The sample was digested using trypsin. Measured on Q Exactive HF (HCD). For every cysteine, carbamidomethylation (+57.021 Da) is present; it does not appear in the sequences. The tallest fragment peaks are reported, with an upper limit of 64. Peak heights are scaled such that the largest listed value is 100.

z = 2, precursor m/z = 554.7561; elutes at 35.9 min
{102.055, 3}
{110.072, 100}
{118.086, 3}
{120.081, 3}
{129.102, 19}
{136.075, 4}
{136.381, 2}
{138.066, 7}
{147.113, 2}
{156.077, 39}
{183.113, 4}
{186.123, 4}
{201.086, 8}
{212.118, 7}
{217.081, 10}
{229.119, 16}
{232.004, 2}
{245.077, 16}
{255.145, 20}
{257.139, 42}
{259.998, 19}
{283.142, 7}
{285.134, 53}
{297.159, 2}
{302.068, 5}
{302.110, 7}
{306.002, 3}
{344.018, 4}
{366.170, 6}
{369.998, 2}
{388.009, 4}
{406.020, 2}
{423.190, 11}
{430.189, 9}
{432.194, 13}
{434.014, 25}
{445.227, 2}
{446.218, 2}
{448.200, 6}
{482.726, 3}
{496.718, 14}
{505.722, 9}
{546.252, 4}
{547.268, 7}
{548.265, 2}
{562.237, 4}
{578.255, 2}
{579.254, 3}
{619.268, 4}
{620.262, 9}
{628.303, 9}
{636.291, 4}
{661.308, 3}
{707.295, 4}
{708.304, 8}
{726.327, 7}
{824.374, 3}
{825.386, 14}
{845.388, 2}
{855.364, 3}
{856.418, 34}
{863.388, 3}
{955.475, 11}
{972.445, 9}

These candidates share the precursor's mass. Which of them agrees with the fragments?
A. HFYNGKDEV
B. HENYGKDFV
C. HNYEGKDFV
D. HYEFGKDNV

HFYNGKDEV, option A. Matched b and y ions stand at 8 for A, 1 for B, 1 for C and 1 for D.

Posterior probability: 99%
Fragment matches:
102.055 immonium E
110.072 immonium H
118.086 y1
120.081 immonium F
136.075 immonium Y
186.123 GK internal
217.081 DE-CO internal
229.119 y2-H2O
245.077 DE internal
257.139 a2
285.134 b2
423.190 b7-NH3^2
430.189 b3-H2O
448.200 b3
546.252 parent-NH3^2
547.268 y5
562.237 b4
619.268 b5
661.308 y6
824.374 y7